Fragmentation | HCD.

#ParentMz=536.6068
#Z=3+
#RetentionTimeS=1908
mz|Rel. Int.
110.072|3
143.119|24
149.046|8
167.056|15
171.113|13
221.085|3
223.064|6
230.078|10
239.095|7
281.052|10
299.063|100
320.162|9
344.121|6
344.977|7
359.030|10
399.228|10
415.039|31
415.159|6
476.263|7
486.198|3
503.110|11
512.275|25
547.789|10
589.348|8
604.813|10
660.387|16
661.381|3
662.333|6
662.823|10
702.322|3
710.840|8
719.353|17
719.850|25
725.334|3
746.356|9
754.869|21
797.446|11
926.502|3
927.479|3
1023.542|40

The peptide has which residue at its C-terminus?
F (phenylalanine).

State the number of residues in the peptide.
The peptide is 15 residues long.

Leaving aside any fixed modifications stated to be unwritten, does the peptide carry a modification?
None.

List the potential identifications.
VANDNAPEHALRPGF - 99%

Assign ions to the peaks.
110.072,immonium H
143.119,a2
171.113,b2
230.078,int(ND)
320.162,y3
344.121,int(NDN)
399.228,y7^2+
415.159,int(ANDN)
476.263,y4
512.275,y9^2+
547.789,y10^2+
589.348,y5
604.813,y11^2+
660.387,y6
662.333,y12^2+
710.840,y13-NH3^2+
719.353,y13^2+
719.850,y13^2+ isotope
746.356,y14-NH3^2+
754.869,y14^2+
797.446,y7
1023.542,y9